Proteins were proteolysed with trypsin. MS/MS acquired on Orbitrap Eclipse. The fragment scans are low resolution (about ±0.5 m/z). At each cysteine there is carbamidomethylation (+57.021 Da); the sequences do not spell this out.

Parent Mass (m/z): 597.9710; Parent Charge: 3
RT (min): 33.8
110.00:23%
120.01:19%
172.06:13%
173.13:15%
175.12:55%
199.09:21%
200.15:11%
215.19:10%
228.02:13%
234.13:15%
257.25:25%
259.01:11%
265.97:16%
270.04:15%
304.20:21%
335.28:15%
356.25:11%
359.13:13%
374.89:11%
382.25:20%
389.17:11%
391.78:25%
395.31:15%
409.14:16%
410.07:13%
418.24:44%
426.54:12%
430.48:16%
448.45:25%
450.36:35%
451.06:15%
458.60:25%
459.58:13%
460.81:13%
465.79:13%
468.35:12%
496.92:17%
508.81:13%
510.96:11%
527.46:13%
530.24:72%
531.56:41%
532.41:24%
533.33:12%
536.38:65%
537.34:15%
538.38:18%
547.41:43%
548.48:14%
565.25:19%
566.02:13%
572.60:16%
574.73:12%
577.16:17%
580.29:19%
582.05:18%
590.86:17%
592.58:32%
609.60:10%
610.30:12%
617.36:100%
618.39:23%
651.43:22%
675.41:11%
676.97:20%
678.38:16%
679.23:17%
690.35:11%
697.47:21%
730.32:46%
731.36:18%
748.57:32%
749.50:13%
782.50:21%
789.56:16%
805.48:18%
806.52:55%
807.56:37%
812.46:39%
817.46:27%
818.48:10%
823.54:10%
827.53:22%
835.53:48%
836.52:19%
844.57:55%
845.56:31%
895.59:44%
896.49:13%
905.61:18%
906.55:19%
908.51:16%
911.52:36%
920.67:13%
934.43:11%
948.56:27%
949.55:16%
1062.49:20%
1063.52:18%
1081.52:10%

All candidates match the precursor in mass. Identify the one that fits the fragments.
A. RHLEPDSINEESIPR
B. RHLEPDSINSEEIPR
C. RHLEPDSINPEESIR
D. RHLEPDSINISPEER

D, namely RHLEPDSINISPEER.

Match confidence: 0.99
Peak identities:
| m/z | ion |
|---|---|
| 110.00 | immonium H |
| 175.12 | y1 |
| 304.20 | y2 |
| 374.89 | b6++ |
| 418.24 | b7++ |
| 530.24 | y4 |
| 536.38 | b4 |
| 537.34 | b4 isotope |
| 617.36 | y5 |
| 618.39 | y5 isotope |
| 730.32 | y6 |
| 731.36 | y6 isotope |
| 748.57 | b6 |
| 749.50 | b6 isotope |
| 835.53 | b7 |
| 836.52 | b7 isotope |
| 844.57 | y7 |
| 845.56 | y7 isotope |
| 948.56 | b8 |
| 949.55 | b8 isotope |
| 1062.49 | b9 |